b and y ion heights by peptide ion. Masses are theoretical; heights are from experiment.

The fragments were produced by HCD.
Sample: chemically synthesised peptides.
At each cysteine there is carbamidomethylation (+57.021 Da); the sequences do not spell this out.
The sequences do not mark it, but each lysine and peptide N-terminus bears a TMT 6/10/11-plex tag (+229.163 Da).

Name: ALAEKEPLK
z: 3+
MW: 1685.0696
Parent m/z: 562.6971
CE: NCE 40
293.710 <10> y3++
301.207 <559> b1
376.276 <569> y1
414.291 <350> b2
485.328 <240> b3
486.318 <200> b5++
489.360 <100> y2
536.860 <430> y5++
550.839 <420> b6++
586.413 <999> y3
599.366 <100> b7++
601.381 <100> y6++
614.371 <280> b4
636.900 <210> y7++
655.908 <120> b8++
693.442 <190> y8++
715.455 <190> y4
971.629 <30> b5
1072.713 <30> y5
1100.672 <50> b6
1201.756 <10> y6
$$$$

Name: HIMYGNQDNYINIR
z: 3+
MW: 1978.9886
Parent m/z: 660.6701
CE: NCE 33
175.119 <254> y1
240.660 <119> b2++
288.203 <135> y2
306.180 <102> b3++
367.229 <745> b1
387.712 <68> b4++
402.246 <542> y3
416.223 <203> b5++
473.244 <152> b6++
480.313 <948> b2
515.330 <626> y4
537.274 <119> b7++
594.787 <102> b8++
611.354 <999> b3
651.809 <85> b9++
678.393 <457> y5
733.340 <51> b10++
774.417 <271> b4
792.436 <491> y6
831.438 <203> b5
907.463 <440> y7
945.481 <186> b6
1035.522 <102> y8
1149.565 <51> y9
1206.586 <85> y10
$$$$

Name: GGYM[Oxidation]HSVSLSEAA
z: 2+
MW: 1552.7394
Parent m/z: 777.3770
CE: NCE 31
161.092 <90> y2
439.705 <871> b6++
489.239 <602> b7++
507.276 <115> b3
524.242 <589> y10++
532.755 <999> b8++
589.297 <243> b9++
632.813 <397> b10++
654.312 <230> b4
697.335 <448> b11++
732.853 <384> b12++
791.371 <218> b5
878.403 <128> b6
977.471 <154> b7
$$$$

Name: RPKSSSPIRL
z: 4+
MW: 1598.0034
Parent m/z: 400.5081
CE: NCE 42
132.102 <240> y1
193.639 <220> b1++
249.674 <270> y4++
280.866 <110> b3+++
288.203 <719> y2
309.876 <110> b4+++
338.887 <180> b5+++
367.898 <779> b6+++
400.248 <290> b7+++
401.287 <380> y3
483.324 <390> b2
498.340 <999> y4
507.827 <100> b5++
551.343 <420> b6++
585.372 <340> y5
607.377 <100> y9++
672.404 <210> y6
759.436 <240> y7
$$$$

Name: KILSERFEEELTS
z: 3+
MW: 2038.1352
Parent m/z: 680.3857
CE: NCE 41
106.050 <478> y1
207.098 <999> y2
294.218 <839> b1++
350.760 <449> b2++
407.302 <608> b3++
450.818 <333> b4++
515.339 <478> b5++
587.428 <391> b1
593.390 <188> b6++
666.924 <43> b7++
700.512 <145> b2
731.445 <347> b8++
795.966 <608> b9++
813.596 <101> b3
860.488 <594> b10++
900.628 <43> b4
917.030 <43> b11++
1010.479 <29> y8
1029.671 <101> b5
1226.554 <72> y10
1339.638 <43> y11
1452.722 <58> y12
$$$$

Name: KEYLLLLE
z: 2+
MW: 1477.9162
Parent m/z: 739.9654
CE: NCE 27
148.060 <10> y1
261.145 <60> y2
374.229 <10> y3
496.813 <90> b4++
553.355 <380> b5++
609.897 <999> b6++
666.439 <789> b7++
716.471 <10> b2
992.618 <20> b4
1105.702 <40> b5
1218.786 <30> b6
$$$$

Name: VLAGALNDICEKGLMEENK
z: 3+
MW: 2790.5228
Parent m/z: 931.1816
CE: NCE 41
329.239 <999> b1
376.276 <330> y1
442.323 <649> b2
490.319 <260> y2
513.360 <350> b3
570.381 <340> b4
619.361 <210> y3
641.418 <400> b5
703.908 <60> y8++
748.404 <130> y4
754.502 <110> b6
768.429 <30> y9++
848.444 <50> y10++
868.545 <60> b7
871.997 <30> b12++
879.444 <130> y5
900.508 <30> b13++
904.986 <40> y11++
983.572 <230> b8
992.528 <30> y6
1049.550 <160> y7
1096.656 <40> b9
$$$$

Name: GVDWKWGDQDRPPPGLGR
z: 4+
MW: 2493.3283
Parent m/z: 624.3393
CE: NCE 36
175.119 <552> y1
287.192 <79> b1
298.679 <131> y6++
347.206 <184> y7++
386.260 <118> b2
402.246 <66> y4
425.256 <579> y8++
499.299 <184> y5
501.287 <776> b3
522.816 <329> b5++
546.799 <736> y10++
596.352 <315> y6
601.318 <500> b11+++
615.855 <302> b6++
632.823 <79> y12++
644.366 <184> b7++
665.357 <868> y15+++
666.020 <552> b13+++
693.404 <999> y7
701.880 <710> b8++
717.378 <223> b15+++
725.863 <66> y13++
755.072 <92> b16+++
765.909 <105> b9++
774.079 <342> b17+++
823.422 <408> b10++
1075.563 <66> b15++
1092.591 <210> y10
$$$$

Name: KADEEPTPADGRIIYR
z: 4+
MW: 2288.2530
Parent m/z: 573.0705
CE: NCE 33
175.119 <60> y1
294.218 <20> b1++
329.736 <10> b2++
338.182 <10> y2
387.250 <210> b3++
389.240 <999> y6++
451.266 <20> y3
451.771 <60> b4++
516.292 <170> b5++
530.799 <20> y9++
564.350 <40> y4
564.819 <50> b6++
575.977 <30> b12+++
615.343 <140> b7++
629.849 <80> y11++
651.367 <20> b14+++
694.370 <10> y12++
699.387 <10> b9++
705.721 <40> b15+++
756.901 <290> b10++
758.891 <50> y13++
1031.577 <20> b5
$$$$

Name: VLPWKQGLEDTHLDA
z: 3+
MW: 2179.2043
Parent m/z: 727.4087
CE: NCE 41
205.082 <70> y2
318.166 <10> y3
329.239 <869> b1
442.323 <839> b2
455.225 <60> y4
539.375 <30> b3
541.860 <390> b5++
556.273 <30> y5
605.889 <240> b6++
634.400 <370> b7++
690.942 <190> b8++
725.455 <50> b4
755.463 <170> b9++
812.977 <999> b10++
863.501 <200> b11++
932.030 <10> b12++
$$$$

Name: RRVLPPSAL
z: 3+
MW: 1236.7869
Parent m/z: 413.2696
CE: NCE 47
132.102 <999> y1
193.639 <50> b1++
203.139 <140> y2
271.690 <579> b2++
321.224 <290> b3++
377.766 <260> b4++
386.271 <160> b1
426.292 <230> b5++
474.819 <140> b6++
518.335 <50> b7++
542.372 <90> b2
641.441 <50> b3
$$$$

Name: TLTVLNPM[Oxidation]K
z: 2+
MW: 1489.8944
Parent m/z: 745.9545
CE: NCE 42
331.218 <949> b1
376.276 <699> y1
444.302 <559> b2
523.311 <10> y2
545.350 <999> b3
620.364 <100> y3
644.418 <569> b4
734.407 <20> y4
757.502 <330> b5
871.545 <210> b6
968.598 <10> b7
$$$$